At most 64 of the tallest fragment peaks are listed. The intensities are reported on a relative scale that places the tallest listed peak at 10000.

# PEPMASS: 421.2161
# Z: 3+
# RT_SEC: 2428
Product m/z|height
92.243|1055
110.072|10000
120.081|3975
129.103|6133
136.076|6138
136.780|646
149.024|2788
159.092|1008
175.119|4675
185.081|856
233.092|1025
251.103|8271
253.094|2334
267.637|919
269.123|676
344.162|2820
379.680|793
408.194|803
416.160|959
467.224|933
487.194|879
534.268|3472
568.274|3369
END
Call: HDYALKPFDR
Estimated confidence: firm, 99%
Modified residues: none
Formula: C58H84N16O16
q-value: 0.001
Taxon: Bacillus subtilis
Fragment annotation: Imm-H (110.072), Imm-F (120.081), Imm-Y (136.076), y1 (175.119), b2 (253.094), y4++ (267.637), b3 (416.160), b4 (487.194), y4 (534.268)

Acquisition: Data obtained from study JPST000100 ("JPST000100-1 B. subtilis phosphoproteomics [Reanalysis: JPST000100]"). Sample origin: Bacillus subtilis. Protease used: trypsin. The instrument used was TripleTOF 5600.